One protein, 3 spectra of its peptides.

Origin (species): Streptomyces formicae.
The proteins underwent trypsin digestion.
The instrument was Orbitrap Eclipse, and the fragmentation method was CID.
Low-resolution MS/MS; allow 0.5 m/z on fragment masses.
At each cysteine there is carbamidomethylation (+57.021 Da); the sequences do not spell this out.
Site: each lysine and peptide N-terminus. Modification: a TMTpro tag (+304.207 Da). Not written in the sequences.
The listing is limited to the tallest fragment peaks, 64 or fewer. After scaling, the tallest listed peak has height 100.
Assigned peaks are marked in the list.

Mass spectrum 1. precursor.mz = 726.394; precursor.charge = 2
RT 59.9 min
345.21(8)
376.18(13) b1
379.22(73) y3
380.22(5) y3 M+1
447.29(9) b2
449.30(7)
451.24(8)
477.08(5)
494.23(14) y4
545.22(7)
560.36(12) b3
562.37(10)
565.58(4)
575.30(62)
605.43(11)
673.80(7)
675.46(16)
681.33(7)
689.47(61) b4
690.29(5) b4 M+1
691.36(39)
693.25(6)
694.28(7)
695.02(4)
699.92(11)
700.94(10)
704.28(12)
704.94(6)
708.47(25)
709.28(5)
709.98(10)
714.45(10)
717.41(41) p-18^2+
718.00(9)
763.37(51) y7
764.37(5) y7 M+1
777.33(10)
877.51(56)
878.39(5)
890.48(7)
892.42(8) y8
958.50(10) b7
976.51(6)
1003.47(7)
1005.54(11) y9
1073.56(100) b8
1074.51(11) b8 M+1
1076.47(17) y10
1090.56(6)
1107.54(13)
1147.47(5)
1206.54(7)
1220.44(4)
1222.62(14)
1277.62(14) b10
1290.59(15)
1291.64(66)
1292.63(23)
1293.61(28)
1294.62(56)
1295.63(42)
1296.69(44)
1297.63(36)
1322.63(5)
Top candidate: AALEPTADGFR 0.99

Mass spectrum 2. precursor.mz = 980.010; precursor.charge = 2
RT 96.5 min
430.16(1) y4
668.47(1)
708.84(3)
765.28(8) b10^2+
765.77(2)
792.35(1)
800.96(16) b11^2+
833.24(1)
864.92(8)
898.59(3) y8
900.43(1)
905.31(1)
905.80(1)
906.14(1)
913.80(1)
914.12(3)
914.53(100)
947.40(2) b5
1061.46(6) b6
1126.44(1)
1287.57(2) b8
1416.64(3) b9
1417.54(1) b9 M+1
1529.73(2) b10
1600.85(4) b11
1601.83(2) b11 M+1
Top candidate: NWEVNNPEELAQVL 0.99

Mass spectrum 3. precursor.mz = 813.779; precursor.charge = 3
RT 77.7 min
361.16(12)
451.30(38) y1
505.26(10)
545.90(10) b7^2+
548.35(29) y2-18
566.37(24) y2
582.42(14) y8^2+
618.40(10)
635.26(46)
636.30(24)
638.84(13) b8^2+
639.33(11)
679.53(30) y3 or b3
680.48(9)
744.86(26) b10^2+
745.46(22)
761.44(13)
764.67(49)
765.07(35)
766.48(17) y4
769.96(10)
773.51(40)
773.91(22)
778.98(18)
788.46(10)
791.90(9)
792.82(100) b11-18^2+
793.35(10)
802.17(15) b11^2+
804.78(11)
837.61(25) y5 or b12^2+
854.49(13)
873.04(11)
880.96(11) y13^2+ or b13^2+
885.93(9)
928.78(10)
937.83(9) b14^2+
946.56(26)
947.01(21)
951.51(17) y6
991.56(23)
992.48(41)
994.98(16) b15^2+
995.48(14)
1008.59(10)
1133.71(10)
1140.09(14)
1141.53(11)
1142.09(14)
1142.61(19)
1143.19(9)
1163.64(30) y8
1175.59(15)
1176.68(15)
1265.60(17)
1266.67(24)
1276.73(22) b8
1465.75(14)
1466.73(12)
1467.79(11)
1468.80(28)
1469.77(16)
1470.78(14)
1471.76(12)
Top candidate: RFAPLNSWPDNASLDK 0.99

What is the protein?
Catalase-peroxidase (katG, A0A291Q0V3).

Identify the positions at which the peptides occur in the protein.
RFAPLNSWPDNASLDK (129-144), NWEVNNPEELAQVL (505-518), AALEPTADGFR (583-593).

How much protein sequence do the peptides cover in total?
41 of 739 residues (6%).